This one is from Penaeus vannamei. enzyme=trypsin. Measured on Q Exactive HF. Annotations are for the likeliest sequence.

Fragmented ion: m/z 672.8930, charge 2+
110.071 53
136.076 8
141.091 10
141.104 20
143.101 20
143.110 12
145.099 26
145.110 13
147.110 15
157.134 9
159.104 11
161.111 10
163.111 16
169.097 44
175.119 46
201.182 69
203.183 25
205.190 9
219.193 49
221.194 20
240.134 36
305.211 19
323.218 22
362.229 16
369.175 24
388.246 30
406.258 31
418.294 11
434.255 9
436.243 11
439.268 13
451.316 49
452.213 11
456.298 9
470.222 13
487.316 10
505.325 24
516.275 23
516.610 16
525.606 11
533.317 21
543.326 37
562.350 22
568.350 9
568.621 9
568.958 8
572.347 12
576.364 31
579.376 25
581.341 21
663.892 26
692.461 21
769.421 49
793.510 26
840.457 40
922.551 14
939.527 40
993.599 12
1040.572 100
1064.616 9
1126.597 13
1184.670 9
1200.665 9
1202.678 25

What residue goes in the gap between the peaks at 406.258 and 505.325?
A gap of 99.067 fits valine (V), residue mass 99.068.

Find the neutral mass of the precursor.
1343.771 Da, where the mass equals 2 times (m/z − 1.00728).

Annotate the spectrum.
769.42 (y7) | 175.12 (y1) | 840.46 (y8) | 939.53 (y9) | 543.33 (y5) | 406.26 (b1) | 576.36 (b3) | 663.89 (precursor-H2O++) | 505.33 (b2) | 305.21 (tag ion) | 439.27 (y4-NH3) | 487.32 (b2-H2O) | 456.30 (y4)

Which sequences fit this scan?
(+304.21)-TVAPESPALR (high, 99%)

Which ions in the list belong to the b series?
b1, b2 and b3.

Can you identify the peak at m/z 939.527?
m/z 939.527 is assigned as y9, that is, the last 9 residues (VAPESPALR), charge 1+.

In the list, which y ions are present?
y1, y4, y5, y7, y8 and y9.